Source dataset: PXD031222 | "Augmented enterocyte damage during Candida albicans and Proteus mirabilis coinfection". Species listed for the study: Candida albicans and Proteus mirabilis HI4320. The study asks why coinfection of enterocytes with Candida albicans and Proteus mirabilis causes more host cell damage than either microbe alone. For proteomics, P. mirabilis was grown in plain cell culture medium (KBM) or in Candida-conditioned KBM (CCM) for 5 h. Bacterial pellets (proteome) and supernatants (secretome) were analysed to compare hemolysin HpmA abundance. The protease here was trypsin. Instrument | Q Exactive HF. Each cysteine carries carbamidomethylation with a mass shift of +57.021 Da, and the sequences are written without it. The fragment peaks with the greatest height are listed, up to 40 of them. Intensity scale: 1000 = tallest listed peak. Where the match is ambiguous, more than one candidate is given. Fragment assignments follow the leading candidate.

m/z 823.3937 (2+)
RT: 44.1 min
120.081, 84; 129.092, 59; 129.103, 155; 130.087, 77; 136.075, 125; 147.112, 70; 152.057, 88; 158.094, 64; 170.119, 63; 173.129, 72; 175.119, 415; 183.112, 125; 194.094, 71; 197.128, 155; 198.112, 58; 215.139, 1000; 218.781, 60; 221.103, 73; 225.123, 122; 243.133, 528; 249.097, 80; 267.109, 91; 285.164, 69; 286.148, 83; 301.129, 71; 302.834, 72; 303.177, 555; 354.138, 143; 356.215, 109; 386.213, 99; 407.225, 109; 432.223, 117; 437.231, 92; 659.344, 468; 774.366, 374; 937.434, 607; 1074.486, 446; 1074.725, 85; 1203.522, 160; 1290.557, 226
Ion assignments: {"immonium Y": 136.075, "y1-NH3+": 158.094, "y1+": 175.119, "a2+": 215.139, "b2-H2O+": 225.123, "b2+": 243.133, "internal EH-H2O": 249.097, "internal EH": 267.109, "y2-H2O+": 285.164, "y2-NH3+": 286.148, "internal HY": 301.129, "y2+": 303.177, "internal SEH": 354.138, "b3+": 356.215, "y3+": 432.223, "y5+": 659.344, "y6+": 774.366, "y7+": 937.434, "y8+": 1074.486, "y9+": 1203.522, "y10+": 1290.557}
Matches: {"EILSEHYDNIEQR": "firm"}
Mods: none; Chemical formula: C70H108N20O26; Theoretical neutral mass: 1644.7744 Da; Precursor error: -0.9 ppm; Intensity explained: 78%; Bond coverage: 10 of 12; Protein: Proline/betaine transporter (MFS-family transporter) (proP, B4F186); Protein positions: 462-474; Neutral mass: 1644.773 Da